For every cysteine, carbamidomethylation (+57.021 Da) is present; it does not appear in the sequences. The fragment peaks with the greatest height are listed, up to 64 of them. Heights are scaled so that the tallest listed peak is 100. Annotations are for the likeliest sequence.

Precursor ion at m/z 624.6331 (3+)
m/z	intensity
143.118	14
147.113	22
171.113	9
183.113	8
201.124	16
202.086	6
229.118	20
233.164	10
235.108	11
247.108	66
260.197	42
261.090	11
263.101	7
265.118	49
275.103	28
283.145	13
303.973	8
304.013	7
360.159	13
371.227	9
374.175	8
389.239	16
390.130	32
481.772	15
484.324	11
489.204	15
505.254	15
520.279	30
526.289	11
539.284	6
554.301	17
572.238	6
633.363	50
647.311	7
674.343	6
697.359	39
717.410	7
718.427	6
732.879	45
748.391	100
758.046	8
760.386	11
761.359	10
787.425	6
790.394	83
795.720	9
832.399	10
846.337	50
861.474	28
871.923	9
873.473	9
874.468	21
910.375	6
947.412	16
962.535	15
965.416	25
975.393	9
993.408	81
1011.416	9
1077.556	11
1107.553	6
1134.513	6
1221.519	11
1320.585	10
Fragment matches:
147.113 y1 +K
260.197 y2 +L
389.239 y3 +E
520.279 y4 +M
633.363 y5 +L
748.391 y6 +D
861.474 y7 +I
697.359 y12 2+
732.879 y13 2+ +A
790.394 y14 2+ +D
871.923 y15 2+ +Y
1011.416 b9
371.227 y3-H2O
275.103 b2-H2O
390.130 b3-H2O
846.337 b8-H2O
993.408 b9-H2O
1221.519 b11-H2O
265.118 a2
201.124 int ID-CO
229.118 int ID
261.090 int ME
360.159 int DLM
374.175 int LME
489.204 int DLME
Best candidate: EYDAGRDGFIDLMELK, high, 99%
Modified residues: none; Precursor mass error: +0.2 ppm; Explained intensity: 64%; Bond coverage: 11 of 15; Source protein: EF-hand domain-containing protein D2 (EFHD2, A5D7A0); Position in protein: 105-120

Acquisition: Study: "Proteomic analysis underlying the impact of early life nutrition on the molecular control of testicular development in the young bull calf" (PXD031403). Source species: Bos taurus. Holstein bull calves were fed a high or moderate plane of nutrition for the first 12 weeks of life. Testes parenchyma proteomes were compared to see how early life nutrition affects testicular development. Enzyme: trypsin. The spectra come from Q Exactive, and fragmentation was by HCD.